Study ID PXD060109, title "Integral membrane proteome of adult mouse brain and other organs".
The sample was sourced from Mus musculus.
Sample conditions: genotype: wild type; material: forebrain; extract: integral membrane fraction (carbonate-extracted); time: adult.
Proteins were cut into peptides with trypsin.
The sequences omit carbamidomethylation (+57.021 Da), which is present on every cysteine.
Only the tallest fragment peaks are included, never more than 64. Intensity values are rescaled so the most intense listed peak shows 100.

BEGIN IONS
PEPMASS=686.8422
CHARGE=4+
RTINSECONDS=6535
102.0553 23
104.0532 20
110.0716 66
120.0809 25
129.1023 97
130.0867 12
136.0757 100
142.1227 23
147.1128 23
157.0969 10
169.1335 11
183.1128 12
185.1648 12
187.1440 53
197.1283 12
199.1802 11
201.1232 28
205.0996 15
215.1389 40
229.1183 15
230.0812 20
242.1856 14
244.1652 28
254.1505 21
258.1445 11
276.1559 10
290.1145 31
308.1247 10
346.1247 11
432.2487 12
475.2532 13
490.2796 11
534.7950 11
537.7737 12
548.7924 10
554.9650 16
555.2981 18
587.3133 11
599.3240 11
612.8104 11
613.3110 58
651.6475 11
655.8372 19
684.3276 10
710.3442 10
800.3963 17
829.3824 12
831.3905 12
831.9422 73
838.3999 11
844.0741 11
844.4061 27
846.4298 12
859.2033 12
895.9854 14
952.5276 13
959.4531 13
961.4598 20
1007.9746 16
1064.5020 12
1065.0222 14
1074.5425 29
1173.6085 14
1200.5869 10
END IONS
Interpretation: LTMGTLLNSDRDHAFLQFHN[Deamidated]STPK
Match confidence: 0.85
Formula: C120H186N34O38S
Theoretical neutral mass: 2743.3388 Da
Precursor error: +0.3 ppm
Share of listed intensity explained: 41%
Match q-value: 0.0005
Protein's organism: Mus musculus
Measured neutral mass: 2743.340 Da
Peak annotations: {"147.1128": "y1", "244.1652": "y2", "432.2487": "y4", "684.3276": "y6", "831.3905": "y7", "959.4531": "y8", "1007.9746": "y17++", "1064.5020": "y18++", "800.3963": "y21+++", "844.0741": "y22+++", "215.1389": "b2", "1200.5869": "b21++", "129.1023": "y1-H2O", "130.0867": "y1-NH3", "197.1283": "b2-H2O", "599.3240": "b6-H2O", "187.1440": "a2", "290.1145": "internal TMG", "104.0532": "Imm-M", "110.0716": "Imm-H", "120.0809": "Imm-F", "844.4061": "y22+++ isotope"}